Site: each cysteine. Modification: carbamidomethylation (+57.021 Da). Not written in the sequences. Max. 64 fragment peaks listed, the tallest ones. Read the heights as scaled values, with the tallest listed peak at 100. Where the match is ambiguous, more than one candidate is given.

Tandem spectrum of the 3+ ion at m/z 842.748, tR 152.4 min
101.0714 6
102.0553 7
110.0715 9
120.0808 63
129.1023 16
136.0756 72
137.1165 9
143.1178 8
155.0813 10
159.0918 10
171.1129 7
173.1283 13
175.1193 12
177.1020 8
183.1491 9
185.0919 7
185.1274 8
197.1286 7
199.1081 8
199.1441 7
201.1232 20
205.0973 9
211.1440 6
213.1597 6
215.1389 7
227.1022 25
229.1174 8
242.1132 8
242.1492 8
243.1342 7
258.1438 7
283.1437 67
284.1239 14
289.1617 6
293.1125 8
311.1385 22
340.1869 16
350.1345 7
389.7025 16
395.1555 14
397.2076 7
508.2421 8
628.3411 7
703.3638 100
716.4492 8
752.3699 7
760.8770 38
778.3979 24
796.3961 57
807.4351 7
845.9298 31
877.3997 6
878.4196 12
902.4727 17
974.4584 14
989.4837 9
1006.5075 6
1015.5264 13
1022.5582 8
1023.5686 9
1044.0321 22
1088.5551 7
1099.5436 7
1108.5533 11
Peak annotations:
175.1193 → y(1)
289.1617 → y(3)
778.3979 → y(7)
389.7025 → y(7)^2+
703.3638 → y(13)^2+
760.8770 → y(14)^2+
796.3961 → y(15)^2+
845.9298 → y(16)^2+
902.4727 → y(17)^2+
1015.5264 → y(19)^2+
1044.0321 → y(20)^2+
1108.5533 → y(21)^2+
311.1385 → b(2)
989.4837 → y(9)-NH3
1088.5551 → y(10)-NH3
752.3699 → y(14)-NH3^2+
1099.5436 → y(21)-H2O^2+
283.1437 → a(2)
143.1178 → internal-VA-CO
155.0813 → internal-GP
171.1129 → internal-VA
199.1081 → internal-PE-CO
199.1441 → internal-VV
201.1232 → internal-LD-CO
213.1597 → internal-LV
215.1389 → internal-EL-CO
227.1022 → internal-PE
229.1174 → internal-LD
243.1342 → internal-EL
284.1239 → internal-EGP
293.1125 → internal-YE
340.1869 → internal-PEL
350.1345 → internal-YEG
397.2076 → internal-GPEL
102.0553 → imm E
120.0808 → imm F
136.0756 → imm Y
Interpretation: FYEGPELVADSNVVLDTTMRGGR (99%)
PTMs: none; Theoretical neutral mass: 2525.2220 Da; Explained intensity: 76%; From protein: Cartilage oligomeric matrix protein (COMP, P49747); Position in protein: 699-721; Taxon: Homo sapiens; Order taken from the database: F1-Y2, P5-E6, S11-D16, T17-R20

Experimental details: Source species: Homo sapiens. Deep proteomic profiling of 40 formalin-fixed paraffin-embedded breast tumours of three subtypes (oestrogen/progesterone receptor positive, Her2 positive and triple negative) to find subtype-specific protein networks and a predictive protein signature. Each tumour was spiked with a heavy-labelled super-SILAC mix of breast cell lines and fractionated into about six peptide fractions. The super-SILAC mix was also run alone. Experimental condition: material: breast tumour tissue (FFPE) spiked with super-SILAC mix. The sample was digested using trypsin. Fragmentation used: HCD.